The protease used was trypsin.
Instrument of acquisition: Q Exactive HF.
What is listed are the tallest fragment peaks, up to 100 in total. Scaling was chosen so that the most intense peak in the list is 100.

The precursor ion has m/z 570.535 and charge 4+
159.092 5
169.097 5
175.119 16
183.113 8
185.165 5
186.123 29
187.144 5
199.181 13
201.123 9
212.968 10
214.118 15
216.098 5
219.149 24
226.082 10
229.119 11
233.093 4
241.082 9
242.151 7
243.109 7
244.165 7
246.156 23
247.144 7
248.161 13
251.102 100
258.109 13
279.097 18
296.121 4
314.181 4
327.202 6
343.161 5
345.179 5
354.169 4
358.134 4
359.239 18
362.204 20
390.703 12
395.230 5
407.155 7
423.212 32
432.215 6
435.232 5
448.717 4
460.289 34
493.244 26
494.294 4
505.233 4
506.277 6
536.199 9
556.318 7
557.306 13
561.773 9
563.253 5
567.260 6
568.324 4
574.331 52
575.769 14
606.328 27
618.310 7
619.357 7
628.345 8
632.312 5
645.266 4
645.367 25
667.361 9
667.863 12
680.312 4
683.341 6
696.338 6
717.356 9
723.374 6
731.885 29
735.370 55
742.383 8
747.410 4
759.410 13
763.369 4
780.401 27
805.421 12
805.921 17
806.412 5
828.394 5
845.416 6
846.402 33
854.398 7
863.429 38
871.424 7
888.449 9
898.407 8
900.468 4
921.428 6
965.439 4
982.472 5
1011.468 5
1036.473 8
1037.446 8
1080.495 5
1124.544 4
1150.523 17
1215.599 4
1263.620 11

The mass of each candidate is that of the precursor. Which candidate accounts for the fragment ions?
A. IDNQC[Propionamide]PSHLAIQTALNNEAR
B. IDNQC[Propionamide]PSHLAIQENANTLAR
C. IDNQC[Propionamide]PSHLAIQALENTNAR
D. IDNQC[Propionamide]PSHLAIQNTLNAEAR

IDNQC[Propionamide]PSHLAIQENANTLAR, listed as B.

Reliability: 0.99
Ion assignments:
175.119  y1
246.156  y2
359.239  y3
460.289  y4
574.331  y5
645.367  y6
759.410  y7
888.449  y8
229.119  b2
343.161  b3
645.266  b5
1150.523  b10
575.769  b10 2+
1263.620  b11
632.312  b11 2+
696.338  b12 2+
556.318  y5-H2O
557.306  y5-NH3
628.345  y6-NH3
314.181  y6-H2O 2+
742.383  y7-NH3
871.424  y8-NH3
567.260  b10-NH3 2+
201.123  a2
358.134  internal DNQ
435.232  internal PSHL
619.357  internal PSHLAI
Apparently also in the isolation window: DYQELMNTK, charge 2, m/z 571.26; its peaks: y2 248.161, b2 279.097, y3 362.204, b3 407.155, y4 493.244, b4 536.199, y5 606.328, y6 735.370, y7 863.429